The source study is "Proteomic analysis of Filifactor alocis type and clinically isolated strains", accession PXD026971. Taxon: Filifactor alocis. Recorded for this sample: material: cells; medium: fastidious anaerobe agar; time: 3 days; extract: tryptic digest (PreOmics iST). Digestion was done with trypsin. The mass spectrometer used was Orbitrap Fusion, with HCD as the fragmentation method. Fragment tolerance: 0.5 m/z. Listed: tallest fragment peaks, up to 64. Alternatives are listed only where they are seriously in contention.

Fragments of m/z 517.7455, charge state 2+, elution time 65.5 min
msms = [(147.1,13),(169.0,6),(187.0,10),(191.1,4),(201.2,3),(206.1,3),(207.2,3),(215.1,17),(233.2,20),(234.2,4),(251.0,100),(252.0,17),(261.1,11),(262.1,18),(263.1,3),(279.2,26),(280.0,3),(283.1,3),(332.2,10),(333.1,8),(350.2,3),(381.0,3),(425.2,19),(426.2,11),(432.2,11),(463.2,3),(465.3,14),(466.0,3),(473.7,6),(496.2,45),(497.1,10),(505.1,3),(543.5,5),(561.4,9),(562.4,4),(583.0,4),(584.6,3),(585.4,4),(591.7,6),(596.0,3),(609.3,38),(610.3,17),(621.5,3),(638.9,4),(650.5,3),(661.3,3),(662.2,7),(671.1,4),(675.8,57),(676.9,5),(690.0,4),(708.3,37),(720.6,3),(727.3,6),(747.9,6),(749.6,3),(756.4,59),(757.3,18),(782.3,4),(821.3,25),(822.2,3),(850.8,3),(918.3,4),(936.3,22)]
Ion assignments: [(147.1, "y1"), (262.1, "y2"), (425.2, "y3"), (496.2, "y4"), (609.3, "y5"), (756.4, "y6"), (279.2, "b2"), (610.3, "b5"), (261.1, "b2-H2O"), (251.0, "a2"), (497.1, "y4 isotope"), (757.3, "y6 isotope")]
Peptide candidates:
  DYFIAYDK | very high
Modifications: none; Chemical formula: C50H67N9O15; Theoretical neutral mass: 1033.4757 Da; Precursor error: +0.8 ppm; Intensity explained: 48%; From protein: Glutaconate CoA-transferase subunit A (gctA, D6GTN1); Position in protein: 259-266; Protein's organism: Filifactor alocis; Neutral mass: 1033.476 Da